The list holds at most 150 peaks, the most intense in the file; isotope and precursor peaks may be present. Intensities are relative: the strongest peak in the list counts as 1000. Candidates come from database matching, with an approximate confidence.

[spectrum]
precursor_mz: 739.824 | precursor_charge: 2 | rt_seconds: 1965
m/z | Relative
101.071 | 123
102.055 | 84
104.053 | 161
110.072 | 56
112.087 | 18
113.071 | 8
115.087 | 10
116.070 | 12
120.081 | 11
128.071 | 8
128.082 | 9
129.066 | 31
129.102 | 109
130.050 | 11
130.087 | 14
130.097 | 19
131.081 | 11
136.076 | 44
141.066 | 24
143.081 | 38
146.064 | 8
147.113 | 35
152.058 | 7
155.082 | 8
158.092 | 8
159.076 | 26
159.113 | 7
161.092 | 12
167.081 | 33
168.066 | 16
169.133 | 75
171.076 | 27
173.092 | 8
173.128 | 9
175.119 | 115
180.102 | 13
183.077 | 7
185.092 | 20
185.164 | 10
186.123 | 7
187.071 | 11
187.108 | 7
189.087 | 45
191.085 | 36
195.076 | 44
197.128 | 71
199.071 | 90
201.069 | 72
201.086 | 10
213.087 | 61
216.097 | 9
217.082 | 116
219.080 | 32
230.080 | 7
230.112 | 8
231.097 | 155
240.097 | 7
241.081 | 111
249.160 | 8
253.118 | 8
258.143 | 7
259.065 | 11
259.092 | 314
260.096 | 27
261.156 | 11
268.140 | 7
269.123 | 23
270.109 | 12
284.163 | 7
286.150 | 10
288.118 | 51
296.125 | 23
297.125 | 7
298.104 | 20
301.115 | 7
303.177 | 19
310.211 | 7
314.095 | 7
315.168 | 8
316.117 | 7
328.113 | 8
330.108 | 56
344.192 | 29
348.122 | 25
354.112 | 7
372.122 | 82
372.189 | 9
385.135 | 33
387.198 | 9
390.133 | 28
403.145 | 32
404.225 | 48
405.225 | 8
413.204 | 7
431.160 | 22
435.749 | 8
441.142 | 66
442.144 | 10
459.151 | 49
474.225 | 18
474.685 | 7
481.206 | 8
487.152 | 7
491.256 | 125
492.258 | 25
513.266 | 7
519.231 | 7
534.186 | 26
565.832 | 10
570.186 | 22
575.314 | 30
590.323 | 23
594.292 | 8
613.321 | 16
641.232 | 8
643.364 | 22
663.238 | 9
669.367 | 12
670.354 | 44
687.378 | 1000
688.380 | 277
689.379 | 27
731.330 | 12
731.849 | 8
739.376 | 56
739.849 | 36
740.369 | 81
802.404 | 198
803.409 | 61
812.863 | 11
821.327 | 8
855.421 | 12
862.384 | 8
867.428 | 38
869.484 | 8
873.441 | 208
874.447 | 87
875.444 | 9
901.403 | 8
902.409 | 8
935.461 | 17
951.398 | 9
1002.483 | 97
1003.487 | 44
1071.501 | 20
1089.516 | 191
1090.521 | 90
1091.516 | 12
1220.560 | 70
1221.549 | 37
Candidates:
1) EEMSEADPVSTQR 0.99
Formula: C58H95N17O26S | Matched intensity: 76% | Cleavages seen: 11 of 12 | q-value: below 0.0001
Marked peaks: y1 = 175.12, y2 = 303.18, y3 = 404.23, y4 = 491.26, y5 = 590.32, y6 = 687.38, y6++ = 344.19, y7 = 802.40, y8 = 873.44, y9 = 1002.48, y10 = 1089.52, y11 = 1220.56, b2 = 259.09, b3 = 390.13, y1-NH3 = 158.09, y2-NH3 = 286.15, y3-NH3 = 387.20, y4-NH3 = 474.23, y6-H2O = 669.37, y6-NH3 = 670.35, y10-H2O = 1071.50, b2-H2O = 241.08, b3-H2O = 372.12, b4-H2O = 459.15, a1 = 102.06, a2 = 231.10, internal AD-CO = 159.08, internal VS-CO = 159.11, internal ST-CO = 161.09, internal PV-CO = 169.13, internal ST-H2O = 171.08, internal EA-CO = 173.09, internal EA-H2O = 183.08, internal DP-CO = 185.09, internal AD = 187.07, internal VS = 187.11, internal ST = 189.09, internal MS-CO = 191.09, internal PV = 197.13, internal SE-H2O = 199.07, internal MS-H2O = 201.07, internal EA = 201.09, internal DP = 213.09, internal SE = 217.08, internal MS = 219.08, internal TQ = 230.11, internal SEA-H2O = 270.11, internal SEA = 288.12, internal EMS = 348.12, internal SEAD = 403.15, internal PVSTQ = 513.27, Q immonium = 101.07, M immonium = 104.05, R-NH3 immonium = 112.09, b2 isotope = 260.10, y3 isotope = 405.23, y4 isotope = 492.26, y6 isotope = 688.38, y6 2nd isotope = 689.38, y7 isotope = 803.41, y8 isotope = 874.45, y8 2nd isotope = 875.44, y9 isotope = 1003.49, y10 isotope = 1090.52, y10 2nd isotope = 1091.52

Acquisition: The sample was taken from Drosophila melanogaster. The enzyme used for digestion was trypsin. Spectra were acquired by HCD fragmentation; the instrument was Q Exactive.